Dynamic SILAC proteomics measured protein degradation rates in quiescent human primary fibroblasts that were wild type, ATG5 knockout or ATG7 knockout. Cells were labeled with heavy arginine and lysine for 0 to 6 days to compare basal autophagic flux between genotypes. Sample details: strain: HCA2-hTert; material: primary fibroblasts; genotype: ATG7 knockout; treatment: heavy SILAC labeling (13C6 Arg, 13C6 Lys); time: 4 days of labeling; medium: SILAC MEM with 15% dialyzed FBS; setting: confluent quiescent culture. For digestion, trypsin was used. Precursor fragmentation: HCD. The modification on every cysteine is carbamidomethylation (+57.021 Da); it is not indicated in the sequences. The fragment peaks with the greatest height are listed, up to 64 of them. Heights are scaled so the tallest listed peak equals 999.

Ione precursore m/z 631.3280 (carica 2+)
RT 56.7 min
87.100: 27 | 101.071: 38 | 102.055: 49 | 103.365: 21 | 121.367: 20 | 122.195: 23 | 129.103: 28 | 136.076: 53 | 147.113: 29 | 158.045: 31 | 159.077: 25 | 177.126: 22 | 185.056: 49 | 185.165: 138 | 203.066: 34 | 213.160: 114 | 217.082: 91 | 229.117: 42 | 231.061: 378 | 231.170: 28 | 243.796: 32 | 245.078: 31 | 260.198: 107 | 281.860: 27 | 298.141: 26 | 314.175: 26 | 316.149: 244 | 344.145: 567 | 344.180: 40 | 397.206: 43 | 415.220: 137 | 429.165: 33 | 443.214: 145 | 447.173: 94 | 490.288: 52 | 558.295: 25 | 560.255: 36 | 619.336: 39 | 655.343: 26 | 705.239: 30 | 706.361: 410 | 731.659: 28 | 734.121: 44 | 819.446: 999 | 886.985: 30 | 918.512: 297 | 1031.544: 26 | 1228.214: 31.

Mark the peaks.
102.06 immonium E; 129.10 y1-H2O; 147.11 y1; 185.17 int. LV-CO; 203.07 a2; 213.16 int. LV; 217.08 int. SE; 229.12 int. DL; 231.06 b2; 260.20 y2; 316.15 a3; 344.15 b3; 344.18 int. TEL; 415.22 a4; 443.21 b4; 447.17 int. SETE; 490.29 y4; 619.34 y5; 706.36 y6; 819.45 y7; 918.51 y8

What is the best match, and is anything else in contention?
N[Deamidated]DLVISETELK (prob. 99%)

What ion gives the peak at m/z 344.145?
m/z 344.145 is identified as b3, representing the first 3 residues (NDL), charge 1+.